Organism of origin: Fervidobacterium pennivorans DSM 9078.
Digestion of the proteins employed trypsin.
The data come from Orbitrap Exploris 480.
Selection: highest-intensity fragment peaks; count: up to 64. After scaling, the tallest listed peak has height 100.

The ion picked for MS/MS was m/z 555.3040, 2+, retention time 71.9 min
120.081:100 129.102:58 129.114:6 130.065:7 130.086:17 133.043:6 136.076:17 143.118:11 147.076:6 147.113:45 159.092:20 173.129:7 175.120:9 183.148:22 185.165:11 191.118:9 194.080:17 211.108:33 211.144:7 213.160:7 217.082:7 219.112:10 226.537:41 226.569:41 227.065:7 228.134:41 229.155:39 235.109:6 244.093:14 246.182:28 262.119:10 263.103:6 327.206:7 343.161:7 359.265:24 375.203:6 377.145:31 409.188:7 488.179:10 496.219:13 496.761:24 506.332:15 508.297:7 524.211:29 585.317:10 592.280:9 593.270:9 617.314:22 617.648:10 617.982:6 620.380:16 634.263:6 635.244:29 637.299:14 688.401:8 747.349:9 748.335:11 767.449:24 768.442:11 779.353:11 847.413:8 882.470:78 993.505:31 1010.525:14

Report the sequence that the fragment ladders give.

A neutral mass of 1108.593 Da follows from the precursor at m/z 555.3040 with charge 2+.

The y-ion series, read from the C-terminus, with a start of 19.018 (water plus a proton):
y1 147.113: +128.095 = K
y2 246.182: +99.069 = V
y3 359.265: +113.083 = L/I
y4 506.332: +147.067 = F
y5 620.380: +114.048 = N
y6 767.449: +147.069 = F
y7 882.470: +115.021 = D
y8 1010.525: +128.055 = Q
From the last y ion to the intact peptide (MH+): 99.08 = V

b ladder from the N-terminus, baseline proton = 1.007:
b2 228.134: +227.127 = a gap that could be A + R, or L/I + N, or Q + V
b3 343.161: +115.027 = D

VQDFNFLVK is the matched peptide, and its calculated mass is 1108.592 Da. These steps cannot tell L from I.

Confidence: firm
Annotated peaks: 120.081 = imm(F), 129.102 = y1-H2O, 130.086 = y1-NH3, 147.113 = y1, 185.165 = internal-LV-CO, 211.108 = b2-NH3, 213.160 = internal-LV, 228.134 = b2, 229.155 = y2-NH3, 235.109 = internal-DF-CO, 244.093 = internal-QD, 246.182 = y2, 262.119 = internal-FN, 263.103 = internal-DF, 343.161 = b3, 359.265 = y3, 375.203 = internal-NFL, 377.145 = internal-DFN, 409.188 = internal-FNF, 496.761 = y8-H2O 2+, 506.332 = y4, 524.211 = internal-DFNF, 620.380 = y5, 767.449 = y6, 882.470 = y7, 993.505 = y8-NH3, 1010.525 = y8